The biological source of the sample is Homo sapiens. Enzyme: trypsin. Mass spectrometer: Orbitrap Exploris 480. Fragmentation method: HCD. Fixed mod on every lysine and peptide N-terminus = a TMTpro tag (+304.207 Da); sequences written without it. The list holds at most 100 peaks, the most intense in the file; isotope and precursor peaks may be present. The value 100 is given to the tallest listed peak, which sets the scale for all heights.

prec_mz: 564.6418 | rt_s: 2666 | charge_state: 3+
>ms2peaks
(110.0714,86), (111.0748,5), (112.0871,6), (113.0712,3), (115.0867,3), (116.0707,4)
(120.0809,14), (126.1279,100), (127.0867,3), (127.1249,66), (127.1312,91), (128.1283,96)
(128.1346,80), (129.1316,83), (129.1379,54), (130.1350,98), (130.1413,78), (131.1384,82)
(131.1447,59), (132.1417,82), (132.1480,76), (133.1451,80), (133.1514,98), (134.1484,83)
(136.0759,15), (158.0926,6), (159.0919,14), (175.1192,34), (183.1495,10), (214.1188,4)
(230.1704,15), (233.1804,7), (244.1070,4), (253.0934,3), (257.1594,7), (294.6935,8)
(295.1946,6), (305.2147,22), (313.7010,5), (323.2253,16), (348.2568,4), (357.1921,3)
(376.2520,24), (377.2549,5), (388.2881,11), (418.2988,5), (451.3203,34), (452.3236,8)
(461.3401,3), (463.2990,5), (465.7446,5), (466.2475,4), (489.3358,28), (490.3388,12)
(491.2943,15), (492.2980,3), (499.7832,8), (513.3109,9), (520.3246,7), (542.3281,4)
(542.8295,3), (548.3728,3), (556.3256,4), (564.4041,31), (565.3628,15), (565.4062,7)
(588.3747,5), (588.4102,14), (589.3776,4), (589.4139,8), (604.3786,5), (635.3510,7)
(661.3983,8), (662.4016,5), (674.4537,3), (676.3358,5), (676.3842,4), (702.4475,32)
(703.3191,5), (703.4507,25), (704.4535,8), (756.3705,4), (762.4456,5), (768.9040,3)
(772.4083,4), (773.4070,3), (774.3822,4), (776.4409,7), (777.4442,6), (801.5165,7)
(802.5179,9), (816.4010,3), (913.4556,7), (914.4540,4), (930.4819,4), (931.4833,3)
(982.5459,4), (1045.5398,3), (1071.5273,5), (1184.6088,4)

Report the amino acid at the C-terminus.
Arginine (R).

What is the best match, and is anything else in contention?
WLGTPIEEMRR
Probability: 99%

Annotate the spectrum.
* 175.12 = y1
* 930.48 = y7
* 465.74 = y7 2+
* 491.29 = b1
* 604.38 = b2
* 661.40 = b3
* 762.45 = b4
* 158.09 = y1-NH3
* 703.32 = y5-NH3
* 816.40 = y6-NH3
* 913.46 = y7-NH3
* 1071.53 = y9-NH3
* 1184.61 = y10-NH3
* 463.30 = a1
* 112.09 = R-NH3 immonium
* 159.09 = W immonium
* 305.21 = intact tag
* 126.13 = reporter ion
* 127.12 = reporter ion
* 127.13 = reporter ion
* 128.13 = reporter ion
* 128.13 = reporter ion
* 129.13 = reporter ion
* 129.14 = reporter ion
* 130.14 = reporter ion
* 130.14 = reporter ion
* 131.14 = reporter ion
* 131.14 = reporter ion
* 132.14 = reporter ion
* 132.15 = reporter ion
* 133.15 = reporter ion
* 133.15 = reporter ion
* 134.15 = reporter ion
* 466.25 = y7 2+ M+1
* 492.30 = b1 M+1
* 662.40 = b3 M+1
* 914.45 = y7-NH3 M+1
* 931.48 = y7 M+1